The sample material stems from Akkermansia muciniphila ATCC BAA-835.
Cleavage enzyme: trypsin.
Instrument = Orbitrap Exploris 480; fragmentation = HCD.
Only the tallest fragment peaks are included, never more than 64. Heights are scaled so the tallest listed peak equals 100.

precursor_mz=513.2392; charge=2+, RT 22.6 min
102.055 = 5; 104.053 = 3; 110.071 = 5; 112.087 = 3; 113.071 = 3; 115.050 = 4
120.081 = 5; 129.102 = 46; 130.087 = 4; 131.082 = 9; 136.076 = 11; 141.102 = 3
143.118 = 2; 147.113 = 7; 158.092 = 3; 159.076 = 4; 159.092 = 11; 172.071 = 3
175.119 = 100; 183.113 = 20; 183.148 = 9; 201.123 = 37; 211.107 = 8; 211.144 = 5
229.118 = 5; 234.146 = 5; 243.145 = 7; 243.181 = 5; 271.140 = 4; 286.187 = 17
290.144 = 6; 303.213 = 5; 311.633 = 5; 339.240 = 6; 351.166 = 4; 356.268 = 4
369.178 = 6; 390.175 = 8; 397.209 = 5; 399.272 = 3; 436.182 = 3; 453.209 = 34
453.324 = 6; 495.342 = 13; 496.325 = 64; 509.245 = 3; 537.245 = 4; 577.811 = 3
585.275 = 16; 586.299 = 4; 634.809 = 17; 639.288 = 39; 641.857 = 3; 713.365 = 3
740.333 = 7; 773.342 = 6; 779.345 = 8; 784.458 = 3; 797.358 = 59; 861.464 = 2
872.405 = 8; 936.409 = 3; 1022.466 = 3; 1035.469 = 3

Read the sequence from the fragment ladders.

Precursor: m/z 513.2392; charge: 2+; neutral mass: 1024.464 Da.

y series from the C-terminal end, starting value H2O + H+ (19.018):
y1 175.119: +156.101 = R
y2 290.144: +115.025 = D
y3 453.209: +163.065 = Y
y4 639.288: +186.079 = W
y5 740.333: +101.045 = T
y6 797.358: +57.025 = G
Interval from the last y ion to the full peptide (MH+): 228.11 = possibly D + L/I, or E + V, or M + P

Result: <228.11>GTWYDR, incomplete where a mass is shown.

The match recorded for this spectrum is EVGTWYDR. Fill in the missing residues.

The gap of 228.11 is EV, calculated 228.111.
Calculated mass 1024.461 Da; observed 1024.464 Da.

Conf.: 0.99
Peak annotations:
ion	m/z
a(1)	102.06
immonium R-NH3	112.09
int(GT-CO)	131.08
immonium Y	136.08
y(1)-NH3	158.09
int(GT)	159.08
immonium W	159.09
y(1)	175.12
a(2)	201.12
b(2)-H2O	211.11
b(2)	229.12
y(2)	290.14
y(4)-NH3^2+	311.63
b(4)-H2O	369.18
y(6)-H2O^2+	390.18
y(3)-NH3	436.18
y(3)	453.21
y(4)	639.29
y(5)	740.33
y(6)-H2O	779.35
y(6)	797.36